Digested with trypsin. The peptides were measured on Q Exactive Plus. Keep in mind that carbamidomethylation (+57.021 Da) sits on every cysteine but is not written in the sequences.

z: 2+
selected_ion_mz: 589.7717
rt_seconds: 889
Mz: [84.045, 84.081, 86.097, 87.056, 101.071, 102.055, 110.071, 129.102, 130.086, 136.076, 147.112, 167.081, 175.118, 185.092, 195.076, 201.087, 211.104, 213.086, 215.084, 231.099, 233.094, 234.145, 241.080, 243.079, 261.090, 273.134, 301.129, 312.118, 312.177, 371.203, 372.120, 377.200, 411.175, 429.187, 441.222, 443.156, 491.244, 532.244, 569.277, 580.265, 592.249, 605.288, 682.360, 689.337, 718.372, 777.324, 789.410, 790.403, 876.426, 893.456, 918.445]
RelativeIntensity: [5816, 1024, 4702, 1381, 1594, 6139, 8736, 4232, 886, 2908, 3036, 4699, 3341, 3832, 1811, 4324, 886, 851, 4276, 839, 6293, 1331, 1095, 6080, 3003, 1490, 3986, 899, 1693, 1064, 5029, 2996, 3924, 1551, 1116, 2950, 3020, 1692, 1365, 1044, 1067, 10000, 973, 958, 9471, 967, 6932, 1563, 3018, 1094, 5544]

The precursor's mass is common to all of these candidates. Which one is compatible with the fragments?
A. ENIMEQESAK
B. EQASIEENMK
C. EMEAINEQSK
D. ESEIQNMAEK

C
Per candidate, the matched b and y ions number 1 for A, 1 for B, 8 for C and 1 for D.

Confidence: 99%
Peak identities:
m/z 84.045: imm(E-H2O)
m/z 84.081: imm(K-NH3)
m/z 86.097: imm(L/I)
m/z 87.056: imm(N)
m/z 101.071: imm(Q)
m/z 102.055: a_1+
m/z 129.102: y_1-H2O+
m/z 130.086: y_1-NH3+
m/z 147.112: y_1+
m/z 201.087: int(EA)
m/z 233.094: a_2+
m/z 234.145: y_2+
m/z 243.079: b_2-H2O+
m/z 261.090: b_2+
m/z 372.120: b_3-H2O+
m/z 443.156: b_4-H2O+
m/z 491.244: y_4+
m/z 605.288: y_5+
m/z 718.372: y_6+
m/z 789.410: y_7+
m/z 918.445: y_8+